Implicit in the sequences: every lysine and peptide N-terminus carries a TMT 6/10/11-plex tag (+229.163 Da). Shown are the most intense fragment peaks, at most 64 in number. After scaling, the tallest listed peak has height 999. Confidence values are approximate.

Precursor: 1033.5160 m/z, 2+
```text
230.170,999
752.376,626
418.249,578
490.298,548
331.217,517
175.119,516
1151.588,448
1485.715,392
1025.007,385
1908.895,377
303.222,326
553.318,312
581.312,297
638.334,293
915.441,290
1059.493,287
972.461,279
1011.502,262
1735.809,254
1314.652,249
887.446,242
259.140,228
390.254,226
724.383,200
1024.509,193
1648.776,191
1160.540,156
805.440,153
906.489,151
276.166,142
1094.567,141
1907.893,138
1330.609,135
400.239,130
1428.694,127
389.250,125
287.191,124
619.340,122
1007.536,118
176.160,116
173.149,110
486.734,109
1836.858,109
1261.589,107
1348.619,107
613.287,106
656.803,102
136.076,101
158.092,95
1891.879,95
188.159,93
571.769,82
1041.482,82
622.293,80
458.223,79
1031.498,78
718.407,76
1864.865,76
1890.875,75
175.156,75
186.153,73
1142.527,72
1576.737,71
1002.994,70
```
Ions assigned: 175.119: y1; 276.166: y2; 389.250: y3; 490.298: y4; 619.340: y5; 718.407: y6; 805.440: y7; 906.489: y8; 1007.536: y9; 1094.567: y10; 1151.588: y11; 1314.652: y12; 1428.694: y13; 1485.715: y14; 1648.776: y15; 1735.809: y16; 331.217: b1; 418.249: b2; 581.312: b3; 638.334: b4; 752.376: b5; 915.441: b6; 972.461: b7; 1059.493: b8; 1160.540: b9; 1261.589: b10; 1348.619: b11; 1576.737: b13; 158.092: y1-NH3; 259.140: y2-NH3; 400.239: b2-H2O; 1041.482: b8-H2O; 1142.527: b9-H2O; 1330.609: b11-H2O; 303.222: a1; 390.254: a2; 553.318: a3; 724.383: a5; 887.446: a6; 1031.498: a8; 1024.509: precursor-H2O²⁺; 1025.007: precursor-NH3²⁺; 136.076: imm(Y); 230.170: tag ion
Rank 1: TSYGNYGSTTSVETITR
P(correct): 99%
Calculated monoisotopic mass: 2065.0167 Da; Intensity explained: 83%; Bond coverage: 16 of 16; Organism: Drosophila melanogaster; Order taken from the database: none

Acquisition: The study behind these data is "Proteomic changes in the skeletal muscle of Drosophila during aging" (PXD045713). Material from Drosophila melanogaster was analysed. Sample conditions: run type: fraction series; strain: w1118; material: thorax (skeletal muscle), male; mixed conditions: age 1 week and 8 weeks; fraction: 12. Proteolysis: trypsin. Fragmentation: HCD; instrument: Orbitrap Fusion.